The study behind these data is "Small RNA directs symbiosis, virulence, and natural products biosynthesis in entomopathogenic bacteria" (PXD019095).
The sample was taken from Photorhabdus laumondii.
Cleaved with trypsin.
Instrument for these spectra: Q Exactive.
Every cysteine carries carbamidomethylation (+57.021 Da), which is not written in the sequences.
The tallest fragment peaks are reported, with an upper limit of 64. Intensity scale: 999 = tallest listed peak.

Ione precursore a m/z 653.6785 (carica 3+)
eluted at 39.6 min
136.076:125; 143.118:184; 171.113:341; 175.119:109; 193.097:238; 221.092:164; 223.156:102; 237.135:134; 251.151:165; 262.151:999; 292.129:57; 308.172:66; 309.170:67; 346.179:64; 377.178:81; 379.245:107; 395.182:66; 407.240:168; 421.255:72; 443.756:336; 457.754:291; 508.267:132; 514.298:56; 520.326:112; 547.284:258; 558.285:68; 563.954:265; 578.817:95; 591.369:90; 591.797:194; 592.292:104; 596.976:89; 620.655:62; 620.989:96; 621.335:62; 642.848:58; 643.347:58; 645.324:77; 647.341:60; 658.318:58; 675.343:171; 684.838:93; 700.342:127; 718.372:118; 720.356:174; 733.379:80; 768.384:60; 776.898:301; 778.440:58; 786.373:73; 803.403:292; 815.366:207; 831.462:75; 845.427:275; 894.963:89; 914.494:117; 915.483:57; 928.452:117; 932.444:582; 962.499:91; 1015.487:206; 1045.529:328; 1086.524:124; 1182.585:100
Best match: VAVHLAWHIEQQGIDSR [near certain, 99%]
Mods: none
Chemical formula: C87H135N27O25
Precursor error: +0.7 ppm
Taxon: Photorhabdus laumondii
Neutral mass: 1958.014 Da
Assignments: {"a2": 143.118, "b2": 171.113, "y1": 175.119, "internal HL-CO": 223.156, "internal VH": 237.135, "internal HL": 251.151, "y2": 262.151, "internal AVH": 308.172, "y3": 377.178, "a4": 379.245, "internal AWH": 395.182, "b4": 407.240, "internal AVHL": 421.255, "b8 2+": 457.754, "internal HLAW": 508.267, "b9 2+": 514.298, "b5": 520.326, "y5": 547.284, "y14 3+": 563.954, "b10 2+": 578.817, "y10 2+": 591.797, "y10 2+ iso1": 592.292, "y15 3+": 596.976, "y16 3+": 620.655, "y16 3+ iso1": 620.989, "b11 2+": 642.848, "b11 2+ iso1": 643.347, "y6-NH3": 658.318, "y6": 675.343, "y11 2+": 684.838, "y12 2+": 720.356, "y13-NH3 2+": 768.384, "y13 2+": 776.898, "y7-NH3": 786.373, "y7": 803.403, "y14 2+": 845.427, "y15 2+": 894.963, "b8": 914.494, "b8 iso1": 915.483, "y8": 932.444, "y9": 1045.529, "y10": 1182.585}